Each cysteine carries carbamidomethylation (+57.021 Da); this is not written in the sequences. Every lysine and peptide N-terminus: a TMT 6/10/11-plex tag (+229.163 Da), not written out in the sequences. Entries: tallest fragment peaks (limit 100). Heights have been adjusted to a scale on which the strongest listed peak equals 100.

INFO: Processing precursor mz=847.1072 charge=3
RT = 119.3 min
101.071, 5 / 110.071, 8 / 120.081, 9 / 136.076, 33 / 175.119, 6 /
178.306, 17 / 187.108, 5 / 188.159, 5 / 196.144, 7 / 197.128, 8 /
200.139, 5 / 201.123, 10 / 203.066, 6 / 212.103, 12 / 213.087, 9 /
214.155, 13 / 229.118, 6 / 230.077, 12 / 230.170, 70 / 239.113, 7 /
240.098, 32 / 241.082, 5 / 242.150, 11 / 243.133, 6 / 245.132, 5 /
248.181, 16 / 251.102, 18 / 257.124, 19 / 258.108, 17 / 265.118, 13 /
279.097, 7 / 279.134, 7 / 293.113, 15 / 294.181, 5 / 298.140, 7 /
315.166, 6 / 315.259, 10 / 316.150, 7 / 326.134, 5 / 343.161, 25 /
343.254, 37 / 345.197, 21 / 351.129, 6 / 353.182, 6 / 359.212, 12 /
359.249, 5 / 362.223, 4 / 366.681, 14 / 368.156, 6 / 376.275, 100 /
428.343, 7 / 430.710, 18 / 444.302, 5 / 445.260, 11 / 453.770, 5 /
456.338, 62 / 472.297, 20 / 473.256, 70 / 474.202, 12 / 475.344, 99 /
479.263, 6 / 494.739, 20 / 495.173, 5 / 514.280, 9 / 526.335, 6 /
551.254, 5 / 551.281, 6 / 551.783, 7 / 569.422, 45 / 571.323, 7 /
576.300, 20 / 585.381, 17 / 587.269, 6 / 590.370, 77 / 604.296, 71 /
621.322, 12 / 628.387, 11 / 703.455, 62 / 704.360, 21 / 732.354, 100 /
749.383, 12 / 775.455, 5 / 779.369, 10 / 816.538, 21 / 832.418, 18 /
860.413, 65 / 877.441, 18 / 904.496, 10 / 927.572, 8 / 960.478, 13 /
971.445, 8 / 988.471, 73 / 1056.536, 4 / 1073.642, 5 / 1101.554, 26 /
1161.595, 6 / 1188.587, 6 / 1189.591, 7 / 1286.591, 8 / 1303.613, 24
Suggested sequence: DQMQQQLSDYEQLLDVK, probability 99%
Mods: only the fixed ones
Molecular formula: C104[13C]8H181N25[15N]2O37S
Calculated mass: 2538.3041 Da
Cleavages seen: 15 of 16
Residues the ladder does not order: E11-Q12
Peak identities: 101.071 = immonium Q; 136.076 = immonium Y; 201.123 = internal LS; 203.066 = internal SD; 214.155 = internal QL-CO; 229.118 = internal LD; 230.170 = whole tag; 240.098 = internal EQ-H2O; 242.150 = internal QL; 251.102 = internal DY-CO; 257.124 = internal QQ; 258.108 = internal EQ; 265.118 = internal YE-CO; 279.097 = internal DY; 293.113 = internal YE; 298.140 = internal LSD-H2O; 316.150 = internal LSD; 345.197 = b1; 359.249 = y1-NH3; 376.275 = y1; 445.260 = a2; 473.256 = b2; 475.344 = y2; 495.173 = internal SDYE; 576.300 = a3; 587.269 = b3-NH3; 590.370 = y3; 604.296 = b3; 703.455 = y4; 704.360 = a4; 732.354 = b4; 816.538 = y5; 832.418 = a5; 860.413 = b5; 927.572 = y6-NH3; 960.478 = a6; 971.445 = b6-NH3; 988.471 = b6; 1073.642 = y7; 1101.554 = b7; 1188.587 = b8; 1189.591 = b8 isotope; 1286.591 = b9-NH3; 1303.613 = b9

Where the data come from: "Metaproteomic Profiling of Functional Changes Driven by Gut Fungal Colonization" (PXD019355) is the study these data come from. The sample was sourced from Mus musculus. Sample details: material: jejunal tissue. Proteolytic enzyme: trypsin. Mass spectrometer Orbitrap Fusion Lumos, fragmentation HCD.